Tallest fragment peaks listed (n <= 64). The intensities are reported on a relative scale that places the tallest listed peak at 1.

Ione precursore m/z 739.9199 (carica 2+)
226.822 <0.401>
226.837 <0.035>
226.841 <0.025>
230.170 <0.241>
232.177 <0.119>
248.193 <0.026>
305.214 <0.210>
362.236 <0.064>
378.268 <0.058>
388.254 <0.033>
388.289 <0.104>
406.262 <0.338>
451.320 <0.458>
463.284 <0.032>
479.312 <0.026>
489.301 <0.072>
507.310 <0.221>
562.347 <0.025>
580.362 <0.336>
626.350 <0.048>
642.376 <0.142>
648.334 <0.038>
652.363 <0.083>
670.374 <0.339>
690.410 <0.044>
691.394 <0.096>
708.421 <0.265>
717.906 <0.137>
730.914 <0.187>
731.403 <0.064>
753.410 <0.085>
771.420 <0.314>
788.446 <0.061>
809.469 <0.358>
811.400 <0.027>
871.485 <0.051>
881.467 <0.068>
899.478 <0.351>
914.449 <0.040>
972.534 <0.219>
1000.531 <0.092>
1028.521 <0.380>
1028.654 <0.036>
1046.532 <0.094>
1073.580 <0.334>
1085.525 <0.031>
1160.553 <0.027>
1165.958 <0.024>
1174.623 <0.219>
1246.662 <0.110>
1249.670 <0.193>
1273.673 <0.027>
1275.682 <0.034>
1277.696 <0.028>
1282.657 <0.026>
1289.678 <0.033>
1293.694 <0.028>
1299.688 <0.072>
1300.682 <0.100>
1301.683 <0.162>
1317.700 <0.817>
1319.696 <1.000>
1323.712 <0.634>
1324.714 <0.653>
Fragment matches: 451.320 (y1 +K(+304.21)); 580.362 (y2 +E); 708.421 (y3 +Q); 809.469 (y4 +T); 972.534 (y5 +Y); 1073.580 (y6 +T); 406.262 (b1 +(+304.21)-T); 507.310 (b2 +T); 670.374 (b3 +Y); 771.420 (b4 +T); 899.478 (b5 +Q); 1028.521 (b6 +E); 562.347 (y2-H2O); 690.410 (y3-H2O); 691.394 (y3-NH3); 489.301 (b2-H2O); 652.363 (b3-H2O); 753.410 (b4-H2O); 881.467 (b5-H2O); 378.268 (a1); 479.312 (a2); 642.376 (a3); 871.485 (a5); 1000.531 (a6); 730.914 (parent-H2O 2+); 731.403 (parent-NH3 2+); 305.214 (tag ion)
Peptide candidates: {"(+304.21)-TTYTQEK(+304.21)": 0.99}
Modifications: a TMTpro tag on the N-terminus and a TMTpro tag on K7
Elemental formula: C53[13C]14H109N11[15N]4O21
Explained intensity: 47%
Bonds covered: 6 of 6
Species: Bdellovibrio bacteriovorus
Order not shown by the fragments: none

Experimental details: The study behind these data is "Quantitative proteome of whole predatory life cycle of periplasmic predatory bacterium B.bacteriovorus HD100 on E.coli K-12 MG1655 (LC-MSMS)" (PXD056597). Organism of origin: Bdellovibrio bacteriovorus HD100. Digested with trypsin. The instrument in this experiment was Orbitrap Fusion Lumos.